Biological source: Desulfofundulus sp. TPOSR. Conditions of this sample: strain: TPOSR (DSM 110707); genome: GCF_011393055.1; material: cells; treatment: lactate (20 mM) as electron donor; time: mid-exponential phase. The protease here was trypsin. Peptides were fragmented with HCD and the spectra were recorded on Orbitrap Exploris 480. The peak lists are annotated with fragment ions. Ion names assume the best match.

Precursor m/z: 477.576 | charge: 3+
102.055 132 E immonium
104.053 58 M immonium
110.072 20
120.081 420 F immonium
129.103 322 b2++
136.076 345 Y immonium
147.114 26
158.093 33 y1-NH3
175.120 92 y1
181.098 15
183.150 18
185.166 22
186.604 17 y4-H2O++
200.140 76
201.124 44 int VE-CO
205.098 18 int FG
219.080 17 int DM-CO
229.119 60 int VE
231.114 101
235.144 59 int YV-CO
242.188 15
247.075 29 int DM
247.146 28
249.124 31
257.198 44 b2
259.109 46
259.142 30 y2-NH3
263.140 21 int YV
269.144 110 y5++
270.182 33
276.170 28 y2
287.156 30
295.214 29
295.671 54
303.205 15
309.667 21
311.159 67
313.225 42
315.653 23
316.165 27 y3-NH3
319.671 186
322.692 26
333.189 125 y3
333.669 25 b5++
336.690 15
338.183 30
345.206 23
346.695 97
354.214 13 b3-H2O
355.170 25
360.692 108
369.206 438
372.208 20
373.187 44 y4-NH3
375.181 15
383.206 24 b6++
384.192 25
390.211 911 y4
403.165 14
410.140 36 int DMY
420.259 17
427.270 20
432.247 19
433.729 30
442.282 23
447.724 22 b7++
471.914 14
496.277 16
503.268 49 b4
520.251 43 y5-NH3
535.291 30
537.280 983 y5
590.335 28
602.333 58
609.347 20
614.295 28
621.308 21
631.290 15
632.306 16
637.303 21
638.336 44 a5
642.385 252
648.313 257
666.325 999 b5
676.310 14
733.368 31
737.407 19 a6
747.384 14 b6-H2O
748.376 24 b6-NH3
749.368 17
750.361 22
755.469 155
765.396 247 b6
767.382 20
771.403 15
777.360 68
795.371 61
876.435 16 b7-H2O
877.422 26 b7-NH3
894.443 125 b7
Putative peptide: KKDMYVEFGGTR [99%]
Mods: none
Molecular formula: C63H99N17O19S
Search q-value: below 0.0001
Residues whose order the peaks leave open: D3-M4